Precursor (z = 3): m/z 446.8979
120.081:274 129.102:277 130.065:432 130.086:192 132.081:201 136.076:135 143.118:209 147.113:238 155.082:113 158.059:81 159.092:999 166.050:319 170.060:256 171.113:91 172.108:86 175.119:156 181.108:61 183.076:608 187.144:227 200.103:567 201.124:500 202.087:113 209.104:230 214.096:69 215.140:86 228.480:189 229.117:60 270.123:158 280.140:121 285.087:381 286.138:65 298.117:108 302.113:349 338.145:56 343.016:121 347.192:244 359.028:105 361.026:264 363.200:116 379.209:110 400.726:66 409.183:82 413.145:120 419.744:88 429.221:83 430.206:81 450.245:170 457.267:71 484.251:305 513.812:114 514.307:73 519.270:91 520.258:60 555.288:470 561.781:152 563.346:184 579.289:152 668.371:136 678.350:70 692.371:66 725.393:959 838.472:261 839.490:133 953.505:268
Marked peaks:
mz,ion
147.113,y1
347.192,y3
484.251,y4
555.288,y5
668.371,y6
725.393,y7
363.200,y7^2+
838.472,y8
419.744,y8^2+
953.505,y9
200.103,b2
129.102,y1-18
130.086,y1-17
561.781,y10-17^2+
183.076,b2-17
172.108,a2
143.118,int. IG-28
171.113,int. IG
181.108,int. AH-28
201.124,int. DI-28
209.104,int. AH
229.117,int. DI
280.140,int. AHA
286.138,int. DIG
302.113,int. WD
338.145,int. HAE
379.209,int. GIAH
409.183,int. AHAE
159.092,imm(W)
Peptide call: AQWDIGIAHAEK
Confidence: very high, 99%
Mods: none | Calculated mass: 1337.6728 Da | Precursor mass error: -0.7 ppm | Bond coverage: 9 of 11 | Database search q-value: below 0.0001 | Protein match: Histone-lysine N-methyltransferase NSD3 (NSD3, Q9BZ95) | Protein positions: 366-377 | Observed mass: 1337.672 Da | Residues the ladder does not order: A1-Q2, A10-E11

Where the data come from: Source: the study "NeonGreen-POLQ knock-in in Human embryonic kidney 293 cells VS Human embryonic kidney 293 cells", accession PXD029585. Sample origin: Homo sapiens. Experimental condition: strain: HEK-293T; material: nuclear extract; extract: mNeonGreen-Trap immunoprecipitation. Proteolysis: trypsin. Tandem mass spectra were obtained on Orbitrap Exploris 480 by means of HCD fragmentation.